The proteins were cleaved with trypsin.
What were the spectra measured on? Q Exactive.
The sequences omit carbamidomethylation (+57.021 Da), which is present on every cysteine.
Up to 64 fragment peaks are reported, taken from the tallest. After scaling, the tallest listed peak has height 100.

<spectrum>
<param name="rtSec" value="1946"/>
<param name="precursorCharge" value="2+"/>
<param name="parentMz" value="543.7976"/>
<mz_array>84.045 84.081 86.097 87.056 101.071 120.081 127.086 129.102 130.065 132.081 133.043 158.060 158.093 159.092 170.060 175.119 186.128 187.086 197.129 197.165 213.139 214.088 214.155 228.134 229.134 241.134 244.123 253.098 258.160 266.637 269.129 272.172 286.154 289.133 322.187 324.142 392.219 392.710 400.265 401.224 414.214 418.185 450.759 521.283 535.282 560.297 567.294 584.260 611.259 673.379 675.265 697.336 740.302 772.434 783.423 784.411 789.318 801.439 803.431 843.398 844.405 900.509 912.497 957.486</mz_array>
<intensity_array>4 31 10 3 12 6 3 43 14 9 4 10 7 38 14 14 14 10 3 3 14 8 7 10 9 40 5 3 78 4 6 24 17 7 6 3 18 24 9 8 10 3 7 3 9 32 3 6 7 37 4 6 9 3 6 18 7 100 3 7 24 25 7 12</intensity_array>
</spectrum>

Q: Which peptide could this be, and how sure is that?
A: WVQICKPR
Probability correct: 99%

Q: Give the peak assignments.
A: 84.045 (immonium Q-NH3); 84.081 (immonium K-NH3); 86.097 (immonium L/I); 101.071 (immonium Q); 133.043 (immonium C(cam)); 158.093 (y(1)-NH3); 159.092 (immonium W); 175.119 (y(1)); 228.134 (int VQ); 258.160 (a(2)); 272.172 (y(2)); 286.154 (b(2)); 289.133 (int CK); 392.710 (y(6)-NH3++); 400.265 (y(3)); 401.224 (y(6)++); 414.214 (b(3)); 450.759 (y(7)++); 535.282 (p-NH3++); 560.297 (y(4)); 673.379 (y(5)); 784.411 (y(6)-NH3); 801.439 (y(6)); 900.509 (y(7))

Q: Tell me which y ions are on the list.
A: y1, y2, y3, y4, y5, y6 and y7.

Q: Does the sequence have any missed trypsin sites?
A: Zero.

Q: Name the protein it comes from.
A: phosphoenolpyruvate carboxykinase (GTP) (DPMN_174514, A0A9D4E6I1), residues 52 to 59.

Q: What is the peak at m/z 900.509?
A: The peak at m/z 900.509 is the ion y(7), which here means the last 7 residues (VQICKPR), charge 1+.